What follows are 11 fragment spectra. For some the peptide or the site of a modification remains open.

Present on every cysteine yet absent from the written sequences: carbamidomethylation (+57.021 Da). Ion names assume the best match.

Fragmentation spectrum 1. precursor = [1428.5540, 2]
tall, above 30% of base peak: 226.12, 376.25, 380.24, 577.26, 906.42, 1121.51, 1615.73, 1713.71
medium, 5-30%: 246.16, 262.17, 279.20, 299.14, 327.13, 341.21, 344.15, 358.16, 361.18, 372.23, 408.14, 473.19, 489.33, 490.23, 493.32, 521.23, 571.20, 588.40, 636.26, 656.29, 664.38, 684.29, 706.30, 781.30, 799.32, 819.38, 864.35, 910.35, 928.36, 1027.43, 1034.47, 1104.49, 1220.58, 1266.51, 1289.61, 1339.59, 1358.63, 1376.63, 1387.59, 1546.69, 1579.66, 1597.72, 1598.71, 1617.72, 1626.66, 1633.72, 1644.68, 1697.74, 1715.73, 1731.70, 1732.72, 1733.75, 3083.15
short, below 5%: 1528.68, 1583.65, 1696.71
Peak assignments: 246.16 y2; 299.14 a2; 327.13 b2; 344.15 internal DLD; 358.16 internal EDL; 361.18 y3; 408.14 internal YED; 473.19 internal EDLD; 490.23 y4; 521.23 internal YEDL; 571.20 b4; 577.26 y5; 684.29 b5; 706.30 y6; 781.30 b6-H2O; 799.32 b6; 819.38 y7; 906.42 y8; 910.35 b7-H2O; 928.36 b7; 1027.43 b8; 1034.47 y9; 1104.49 y10-NH3; 1121.51 y10; 1220.58 y11; 1289.61 y12-H3PO4; 1376.63 y13-H3PO4; 1387.59 y12; 1644.68 y15-H3PO4; 1731.70 y16-H3PO4; 1732.72 y16-H3PO4 iso1
Matches:
1) YYEDLDEVSS(ph)TSS(ph)VSQSLESEDAR, 0.50
2) YYEDLDEVSST(ph)SS(ph)VSQSLESEDAR, 0.20
3) YYEDLDEVS(ph)STSS(ph)VSQSLESEDAR, 0.15

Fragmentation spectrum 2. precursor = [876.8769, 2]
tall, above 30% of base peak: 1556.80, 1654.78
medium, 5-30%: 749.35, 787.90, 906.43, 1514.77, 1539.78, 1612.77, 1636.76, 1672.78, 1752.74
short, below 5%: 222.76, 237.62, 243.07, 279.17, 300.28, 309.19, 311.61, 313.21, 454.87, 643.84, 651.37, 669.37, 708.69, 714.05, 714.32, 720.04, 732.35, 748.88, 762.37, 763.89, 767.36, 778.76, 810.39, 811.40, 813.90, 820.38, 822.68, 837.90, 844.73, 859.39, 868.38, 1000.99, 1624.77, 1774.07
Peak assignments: 313.21 b2; 749.35 b6-H3PO4; 868.38 p-NH3++; 906.43 y8; 1752.74 p
Matches:
1) RRS(ph)SLS(ph)PPSSAYER, 0.30
2) RRSS(ph)LS(ph)PPSSAYER, 0.20

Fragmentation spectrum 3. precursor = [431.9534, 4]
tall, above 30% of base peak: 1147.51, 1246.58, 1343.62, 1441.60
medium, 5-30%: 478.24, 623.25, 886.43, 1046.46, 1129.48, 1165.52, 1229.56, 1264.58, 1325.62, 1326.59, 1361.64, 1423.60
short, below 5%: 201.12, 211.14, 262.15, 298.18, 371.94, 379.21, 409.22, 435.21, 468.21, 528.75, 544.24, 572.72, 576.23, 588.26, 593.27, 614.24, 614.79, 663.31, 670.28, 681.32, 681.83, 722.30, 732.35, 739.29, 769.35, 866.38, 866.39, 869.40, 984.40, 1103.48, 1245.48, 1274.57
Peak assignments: 201.12 internal VT; 211.14 internal LP; 262.15 y2; 298.18 internal PVT; 409.22 y3; 478.24 y4-H3PO4; 572.72 y8++; 593.27 y5-H3PO4; 614.24 y9-H2O++; 623.25 y9++; 886.43 y7-H3PO4; 984.40 y7; 1046.46 y8-H3PO4; 1147.51 y9-H3PO4; 1245.48 y9; 1246.58 y10-H3PO4; 1343.62 y11-H3PO4; 1423.60 y11-H2O; 1441.60 y11
Matches:
1) AVLPVTCHRDS(ph)FSR, 0.98
Modifications: phosphorylation on S11; Theoretical neutral mass: 1723.7865 Da

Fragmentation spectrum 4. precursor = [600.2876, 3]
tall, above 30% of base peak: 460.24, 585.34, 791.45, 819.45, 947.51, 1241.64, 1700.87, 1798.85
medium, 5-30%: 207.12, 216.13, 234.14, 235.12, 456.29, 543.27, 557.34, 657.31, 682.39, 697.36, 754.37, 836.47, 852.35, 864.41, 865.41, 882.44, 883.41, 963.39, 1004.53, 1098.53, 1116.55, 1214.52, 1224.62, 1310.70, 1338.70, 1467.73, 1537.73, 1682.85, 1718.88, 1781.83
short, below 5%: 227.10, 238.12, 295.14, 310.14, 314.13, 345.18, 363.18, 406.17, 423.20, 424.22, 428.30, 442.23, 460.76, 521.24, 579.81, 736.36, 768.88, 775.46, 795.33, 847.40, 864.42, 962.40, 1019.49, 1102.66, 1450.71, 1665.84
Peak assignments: 207.12 internal PH-CO; 216.13 y2-H2O; 227.10 internal EP; 234.14 y2; 235.12 internal PH; 345.18 y3-H2O; 363.18 internal PHQ; 428.30 a4; 442.23 y4-H2O; 456.29 b4; 460.24 y4; 543.27 y5-H3PO4; 557.34 a5; 579.81 b11++; 585.34 b5; 682.39 b6; 697.36 y7-H3PO4; 754.37 y8-H3PO4; 791.45 a7; 795.33 y7; 819.45 b7; 852.35 y8; 882.44 y9-H3PO4; 947.51 b8; 962.40 y9-H2O; 963.39 y9-NH3; 1004.53 b9; 1019.49 y10-H3PO4; 1116.55 y11-H3PO4; 1214.52 y11; 1241.64 b12-H3PO4; 1338.70 b13-H3PO4; 1467.73 b14-H3PO4; 1798.85 p
Matches:
1) RVSLEPHQGPGT(ph)PESK, 0.99
Modifications: phosphorylation on T12; Theoretical neutral mass: 1797.8411 Da; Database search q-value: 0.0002

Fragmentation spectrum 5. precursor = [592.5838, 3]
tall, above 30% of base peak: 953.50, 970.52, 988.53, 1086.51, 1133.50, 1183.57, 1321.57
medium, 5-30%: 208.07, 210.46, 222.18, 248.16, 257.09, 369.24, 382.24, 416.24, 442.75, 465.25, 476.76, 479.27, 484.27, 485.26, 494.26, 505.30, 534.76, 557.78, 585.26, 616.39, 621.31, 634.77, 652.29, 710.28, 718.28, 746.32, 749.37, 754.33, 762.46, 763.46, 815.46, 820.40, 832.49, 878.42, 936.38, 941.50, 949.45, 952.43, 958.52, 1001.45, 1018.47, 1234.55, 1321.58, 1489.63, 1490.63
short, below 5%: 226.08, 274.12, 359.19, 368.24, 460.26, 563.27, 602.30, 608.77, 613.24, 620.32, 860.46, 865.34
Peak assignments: 248.16 y2; 359.19 y3-H2O; 505.30 y4; 620.32 y5; 710.28 y12++; 749.37 y6; 754.33 y13-H3PO4++; 878.42 y7; 949.45 y8; 1018.47 y9-H3PO4; 1133.50 y10-H3PO4; 1234.55 y11-H3PO4; 1321.57 y12-H3PO4
Matches:
1) GLWSTDS(ph)AEEDKETK, 0.65
2) GLWS(ph)TDSAEEDKETK, 0.20
3) GLWST(ph)DSAEEDKETK, 0.15

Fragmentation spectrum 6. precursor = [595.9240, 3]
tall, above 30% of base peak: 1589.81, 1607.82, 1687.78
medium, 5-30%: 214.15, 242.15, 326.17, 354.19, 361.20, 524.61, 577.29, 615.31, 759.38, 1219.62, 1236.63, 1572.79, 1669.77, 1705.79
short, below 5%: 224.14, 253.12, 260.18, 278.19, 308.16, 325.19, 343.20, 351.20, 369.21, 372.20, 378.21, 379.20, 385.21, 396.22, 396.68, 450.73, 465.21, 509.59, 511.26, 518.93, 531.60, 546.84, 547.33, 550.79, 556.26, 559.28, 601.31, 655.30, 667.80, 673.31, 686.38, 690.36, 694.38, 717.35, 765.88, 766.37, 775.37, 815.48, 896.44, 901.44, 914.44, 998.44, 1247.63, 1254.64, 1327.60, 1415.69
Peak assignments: 354.19 b4-H3PO4; 361.20 y2; 396.68 b7++; 465.21 b8++; 556.26 b10-H3PO4++; 667.80 y10++; 690.36 y5; 694.38 b7-H3PO4; 759.38 y6-H3PO4; 896.44 y7-H3PO4; 998.44 b9-H3PO4; 1236.63 y10-H3PO4; 1327.60 b12-H3PO4
Matches:
1) RGAS(ph)PSRHS(ph)ISEWR, 0.85
Modifications: phosphorylation on S4 and phosphorylation on S9; Theoretical neutral mass: 1784.7509 Da

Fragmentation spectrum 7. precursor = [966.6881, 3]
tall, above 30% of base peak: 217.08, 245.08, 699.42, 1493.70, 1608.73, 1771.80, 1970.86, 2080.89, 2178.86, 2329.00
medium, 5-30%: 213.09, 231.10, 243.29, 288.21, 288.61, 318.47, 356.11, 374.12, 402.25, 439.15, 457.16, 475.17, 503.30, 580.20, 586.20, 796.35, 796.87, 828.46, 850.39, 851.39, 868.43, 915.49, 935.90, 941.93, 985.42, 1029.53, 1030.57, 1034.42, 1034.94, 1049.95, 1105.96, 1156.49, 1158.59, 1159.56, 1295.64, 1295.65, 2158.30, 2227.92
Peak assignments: 213.09 internal ET-H2O; 217.08 a2; 231.10 internal ET; 245.08 b2; 288.21 y2; 356.11 b3-H2O; 374.12 b3; 402.25 y3; 457.16 b4-H2O; 475.17 b4; 503.30 y4; 586.20 b5-H2O; 699.42 y6; 796.35 y13++; 828.46 y7; 915.49 y8; 1029.53 y9; 1034.42 y17-H3PO4++; 1158.59 y10; 1295.64 y11; 1493.70 y13-H3PO4; 1608.73 y14-H3PO4; 1771.80 y15-H3PO4
Matches:
1) DEETEES(ph)EYDS(ph)EHENSEPVTNIR, 0.95
Modifications: phosphorylation on S7 and phosphorylation on S11; Theoretical neutral mass: 2897.0437 Da

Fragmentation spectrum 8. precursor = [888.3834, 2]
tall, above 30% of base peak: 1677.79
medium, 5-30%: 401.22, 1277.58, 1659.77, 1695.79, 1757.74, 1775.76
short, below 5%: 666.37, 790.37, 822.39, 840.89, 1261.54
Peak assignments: 401.22 y3; 1277.58 b11-H3PO4; 1775.76 p
Matches:
1) REESYLSNSQT(ph)PER, 0.35
2) REESYLS(ph)NSQTPER, 0.10
3) REESYLSNS(ph)QTPER, 0.10
4) REES(ph)YLSNSQTPER, 0.05

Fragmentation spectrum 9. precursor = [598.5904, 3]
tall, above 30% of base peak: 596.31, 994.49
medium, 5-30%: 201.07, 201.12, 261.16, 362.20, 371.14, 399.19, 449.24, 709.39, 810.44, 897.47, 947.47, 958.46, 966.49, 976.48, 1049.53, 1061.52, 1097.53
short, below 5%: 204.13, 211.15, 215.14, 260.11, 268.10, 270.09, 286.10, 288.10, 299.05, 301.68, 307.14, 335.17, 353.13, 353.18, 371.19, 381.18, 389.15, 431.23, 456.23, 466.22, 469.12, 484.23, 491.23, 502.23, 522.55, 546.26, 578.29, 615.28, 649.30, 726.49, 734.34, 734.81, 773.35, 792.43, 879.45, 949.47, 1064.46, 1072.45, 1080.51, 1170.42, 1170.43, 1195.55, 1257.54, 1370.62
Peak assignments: 201.12 a2; 307.14 y2; 491.23 y4; 522.55 y13+++; 734.34 y13-H3PO4++; 734.81 y12++; 1072.45 y9-H3PO4; 1170.43 y9; 1257.54 y11-H3PO4; 1370.62 y12-H3PO4
Matches:
1) DLPLGQPHYDS(ph)PSCK, 0.90
Modifications: phosphorylation on S11; Theoretical neutral mass: 1792.7492 Da

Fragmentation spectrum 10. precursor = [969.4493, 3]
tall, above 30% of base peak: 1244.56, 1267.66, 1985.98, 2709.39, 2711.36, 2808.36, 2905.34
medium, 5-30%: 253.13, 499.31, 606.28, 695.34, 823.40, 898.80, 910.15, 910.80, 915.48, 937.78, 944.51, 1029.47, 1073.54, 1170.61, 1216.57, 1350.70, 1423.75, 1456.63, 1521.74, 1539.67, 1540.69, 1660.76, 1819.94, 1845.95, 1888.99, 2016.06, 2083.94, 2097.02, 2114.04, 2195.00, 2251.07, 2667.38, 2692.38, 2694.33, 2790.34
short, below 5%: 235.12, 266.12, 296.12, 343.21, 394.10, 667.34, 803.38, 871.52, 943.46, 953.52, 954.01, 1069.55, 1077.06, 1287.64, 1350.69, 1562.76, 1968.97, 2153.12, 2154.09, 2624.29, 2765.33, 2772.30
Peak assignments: 343.21 y3; 499.31 y4; 667.34 a6; 695.34 b6; 823.40 b7; 1069.55 y10-H3PO4; 1287.64 b12-H3PO4; 1423.75 y13-H3PO4; 1521.74 y13; 1985.98 y18-H3PO4; 2083.94 y18; 2114.04 y19-H3PO4; 2251.07 y20-H3PO4
Matches:
1) LEDSLHQPLQGS(ph)PTRPAS(ph)AFDRPAR, 0.65
2) LEDSLHQPLQGS(ph)PT(ph)RPASAFDRPAR, 0.20

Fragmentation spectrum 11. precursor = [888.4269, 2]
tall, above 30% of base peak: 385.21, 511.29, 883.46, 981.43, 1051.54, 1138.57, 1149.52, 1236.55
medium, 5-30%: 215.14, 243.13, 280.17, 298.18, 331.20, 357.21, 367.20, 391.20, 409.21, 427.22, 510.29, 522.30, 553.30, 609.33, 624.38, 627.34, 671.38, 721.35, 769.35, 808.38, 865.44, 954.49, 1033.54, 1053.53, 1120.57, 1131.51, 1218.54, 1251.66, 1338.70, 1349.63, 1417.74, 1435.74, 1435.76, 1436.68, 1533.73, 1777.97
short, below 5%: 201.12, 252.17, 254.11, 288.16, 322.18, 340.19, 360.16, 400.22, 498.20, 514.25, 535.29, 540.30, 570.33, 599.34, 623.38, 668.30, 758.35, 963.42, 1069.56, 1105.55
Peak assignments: 201.12 internal SL; 215.14 a2; 243.13 b2; 280.17 internal LPS-H2O; 288.16 internal SLS; 298.18 internal LPS; 322.18 b3-H2O; 331.20 y3; 340.19 b3; 385.21 internal PSLS; 400.22 y4-H3PO4; 409.21 b4-H2O; 427.22 b4; 498.20 y4; 522.30 b5-H2O; 540.30 b5; 553.30 internal PSLSPA; 570.33 y6-H3PO4; 599.34 a6; 609.33 b6-H2O; 627.34 b6; 668.30 y6; 671.38 y7-H3PO4; 758.35 y15-H2O++; 769.35 y7; 883.46 y9-H3PO4; 954.49 y10-H3PO4; 963.42 y9-H2O; 981.43 y9; 1051.54 y11-H3PO4; 1131.51 y11-H2O; 1138.57 y12-H3PO4; 1149.52 y11; 1218.54 y12-H2O; 1236.55 y12; 1251.66 y13-H3PO4; 1338.70 y14-H3PO4; 1349.63 y13; 1435.74 y15-H3PO4; 1436.68 y14; 1533.73 y15
Matches:
1) ELPSLSPAPDTGLS(ph)PSK, 0.98
Modifications: phosphorylation on S14; Theoretical neutral mass: 1774.8390 Da; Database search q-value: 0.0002

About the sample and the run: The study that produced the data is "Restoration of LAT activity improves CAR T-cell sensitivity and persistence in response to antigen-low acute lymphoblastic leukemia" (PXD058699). The sample was taken from Homo sapiens. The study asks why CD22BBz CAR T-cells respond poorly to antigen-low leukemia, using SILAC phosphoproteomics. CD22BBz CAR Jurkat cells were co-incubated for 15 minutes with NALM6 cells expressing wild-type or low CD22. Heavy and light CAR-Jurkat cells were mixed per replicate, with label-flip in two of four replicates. Enzymatic digestion was performed using trypsin. MS used: Q Exactive HF-X. Fragments with a clear isotope pattern were recalculated as singly charged ions.